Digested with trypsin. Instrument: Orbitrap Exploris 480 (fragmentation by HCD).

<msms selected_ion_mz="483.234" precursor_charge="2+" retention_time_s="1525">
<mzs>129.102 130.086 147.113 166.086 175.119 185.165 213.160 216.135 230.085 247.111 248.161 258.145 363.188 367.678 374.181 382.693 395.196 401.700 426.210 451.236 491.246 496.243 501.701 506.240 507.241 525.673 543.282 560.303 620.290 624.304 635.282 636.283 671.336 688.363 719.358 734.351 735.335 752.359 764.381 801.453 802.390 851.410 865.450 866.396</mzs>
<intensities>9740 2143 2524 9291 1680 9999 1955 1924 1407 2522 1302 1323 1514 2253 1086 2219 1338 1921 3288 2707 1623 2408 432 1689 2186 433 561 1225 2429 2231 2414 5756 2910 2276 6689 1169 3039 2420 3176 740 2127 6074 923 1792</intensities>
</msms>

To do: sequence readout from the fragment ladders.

In neutral form, the 2+ precursor at m/z 483.234 has a mass of 964.453 Da.

The y series is read from the C-terminus and starts from water plus a proton (19.018):
y1 147.113: +128.095 = K
y3 363.188: +216.075 = a gap that could be C + L/I, or D + T, or E + S
y4 491.246: +128.058 = Q
y5 620.290: +129.044 = E
y6 719.358: +99.068 = V
y7 866.396: +147.038 = M(+15.99)
Intact peptide (MH+) less the final y ion: 99.06 = V

Combined: VM[Oxidation]VEQ{216.075}K. These steps give only the mass of each gap.

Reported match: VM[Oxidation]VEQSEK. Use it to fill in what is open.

The gap of 216.075 is SE, calculated 216.075.
Its calculated mass is 964.454 Da, and the precursor gives 964.453.

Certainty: 99%
What each peak is: 147.11 y1 +K, 363.19 y3 +SE, 491.25 y4 +Q, 620.29 y5 +E, 719.36 y6 +V, 866.40 y7 +M[Oxidation], 247.11 b2 +VM[Oxidation], 129.10 y1-H2O, 130.09 y1-NH3, 258.15 y2-H2O, 802.39 y7-CH4SO, 451.24 precursor-CH4SO(2+)